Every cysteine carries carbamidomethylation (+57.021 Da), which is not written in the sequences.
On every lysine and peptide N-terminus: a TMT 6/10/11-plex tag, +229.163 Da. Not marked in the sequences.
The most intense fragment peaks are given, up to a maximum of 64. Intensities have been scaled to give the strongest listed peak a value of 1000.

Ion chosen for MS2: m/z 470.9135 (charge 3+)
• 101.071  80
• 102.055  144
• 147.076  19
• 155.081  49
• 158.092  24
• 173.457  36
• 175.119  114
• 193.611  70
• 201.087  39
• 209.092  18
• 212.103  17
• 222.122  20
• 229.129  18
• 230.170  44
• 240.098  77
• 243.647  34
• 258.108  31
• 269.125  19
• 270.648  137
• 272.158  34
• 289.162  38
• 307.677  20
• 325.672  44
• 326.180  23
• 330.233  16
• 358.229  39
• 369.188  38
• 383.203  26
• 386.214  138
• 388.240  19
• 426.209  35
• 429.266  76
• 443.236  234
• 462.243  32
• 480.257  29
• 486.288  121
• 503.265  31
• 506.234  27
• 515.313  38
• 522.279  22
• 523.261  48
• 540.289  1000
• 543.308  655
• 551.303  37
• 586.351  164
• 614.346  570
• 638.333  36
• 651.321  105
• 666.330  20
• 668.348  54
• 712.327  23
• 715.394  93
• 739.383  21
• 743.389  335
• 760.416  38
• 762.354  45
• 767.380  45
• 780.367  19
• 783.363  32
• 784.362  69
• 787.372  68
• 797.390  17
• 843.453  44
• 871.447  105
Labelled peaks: immonium Q = 101.071, immonium E = 102.055, int(PG) = 155.081, y1-NH3 = 158.092, y1 = 175.119, y4^2+ = 193.611, int(AE) = 201.087, int(GPG) = 212.103, y5^2+ = 222.122, cleaved tag = 230.170, int(EQ-H2O) = 240.098, int(EQ) = 258.108, int(GPGG) = 269.125, y6^2+ = 270.648, y3 = 289.162, a2 = 330.233, b2 = 358.229, y4-NH3 = 369.188, y4 = 386.214, y5-NH3 = 426.209, b3 = 429.266, y5 = 443.236, b4 = 486.288, a5 = 515.313, y6-NH3 = 523.261, y6 = 540.289, b5 = 543.308, a6 = 586.351, b6 = 614.346, y7-NH3 = 651.321, y7 = 668.348, a7 = 715.394, b7 = 743.389, y8-NH3 = 780.367, y8 = 797.390, a8 = 843.453, b8 = 871.447
Top candidate: GAAGGAEQPGPGGR
Probability correct: 0.99
PTMs: only the fixed ones
Calculated monoisotopic mass: 1409.7214 Da
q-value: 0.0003
Species: Homo sapiens
Order not fixed by the main ion series: G1-A2

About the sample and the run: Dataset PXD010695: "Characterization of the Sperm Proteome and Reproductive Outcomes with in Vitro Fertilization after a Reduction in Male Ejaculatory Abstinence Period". Sample origin: Homo sapiens. Conditions of this sample: material: sperm from semen; clinical group: normal. Peptides were generated by digestion with trypsin. Recorded with HCD fragmentation (instrument: Orbitrap Fusion).